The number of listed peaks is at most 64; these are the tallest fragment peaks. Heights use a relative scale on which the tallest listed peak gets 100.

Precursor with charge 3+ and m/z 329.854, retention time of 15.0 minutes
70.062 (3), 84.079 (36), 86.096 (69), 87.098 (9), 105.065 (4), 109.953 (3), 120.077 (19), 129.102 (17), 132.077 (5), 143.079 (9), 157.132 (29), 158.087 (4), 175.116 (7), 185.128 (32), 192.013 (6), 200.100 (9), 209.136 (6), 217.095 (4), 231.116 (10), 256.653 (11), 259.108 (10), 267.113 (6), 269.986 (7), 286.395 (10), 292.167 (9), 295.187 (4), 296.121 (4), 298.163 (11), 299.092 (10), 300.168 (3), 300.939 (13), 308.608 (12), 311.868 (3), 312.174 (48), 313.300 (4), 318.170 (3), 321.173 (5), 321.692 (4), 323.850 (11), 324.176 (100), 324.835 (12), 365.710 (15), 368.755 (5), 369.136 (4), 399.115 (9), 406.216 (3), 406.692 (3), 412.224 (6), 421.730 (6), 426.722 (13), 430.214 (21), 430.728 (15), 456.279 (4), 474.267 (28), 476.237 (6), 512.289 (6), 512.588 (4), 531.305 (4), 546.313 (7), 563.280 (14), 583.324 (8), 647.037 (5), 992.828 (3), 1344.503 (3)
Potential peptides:
* KEFASLHR (90%)
Mods: none; Monoisotopic mass: 986.5298 Da; Protein match: ATP synthase subunit d, mitochondrial (L484_014126, W9SNX9); Position in protein: 35-42; Residues the ladder does not order: E2-F3
Fragment annotation:
70.062 3 ?
84.079 36 immonium K-NH3
86.096 69 immonium L/I
87.098 9 immonium L/I isotope
105.065 4 ?
109.953 3 ?
120.077 19 immonium F
129.102 17 ?
132.077 5 ?
143.079 9 ?
157.132 29 ?
158.087 4 ?
175.116 7 y1
185.128 32 ?
192.013 6 ?
200.100 9 ?
209.136 6 ?
217.095 4 ?
231.116 10 ?
256.653 11 y4++
259.108 10 ?
267.113 6 ?
269.986 7 ?
286.395 10 ?
292.167 9 y5++
295.187 4 ?
296.121 4 ?
298.163 11 ?
299.092 10 ?
300.168 3 ?
300.939 13 ?
308.608 12 ?
311.868 3 ?
312.174 48 y2
313.300 4 ?
318.170 3 ?
321.173 5 ?
321.692 4 ?
323.850 11 precursor-H2O+++
324.176 100 precursor-NH3+++
324.835 12 ?
365.710 15 ?
368.755 5 ?
369.136 4 ?
399.115 9 ?
406.216 3 ?
406.692 3 ?
412.224 6 ?
421.730 6 ?
426.722 13 ?
430.214 21 y7++
430.728 15 ?
456.279 4 ?
474.267 28 ?
476.237 6 b4
512.289 6 y4
512.588 4 ?
531.305 4 ?
546.313 7 ?
563.280 14 b5
583.324 8 y5
647.037 5 ?
992.828 3 ?
1344.503 3 ?

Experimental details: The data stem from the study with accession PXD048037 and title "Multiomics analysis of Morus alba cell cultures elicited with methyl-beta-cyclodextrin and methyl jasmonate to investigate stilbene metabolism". Sample source (organism): Morus alba. Recorded for this sample: material: suspension culture cells; extract: total protein, phenol extraction, tryptic digest; time: 72 h. For digestion, trypsin was used. Instrument used: 6550 iFunnel Q-TOF LC/MS. Fragmentation used: CID.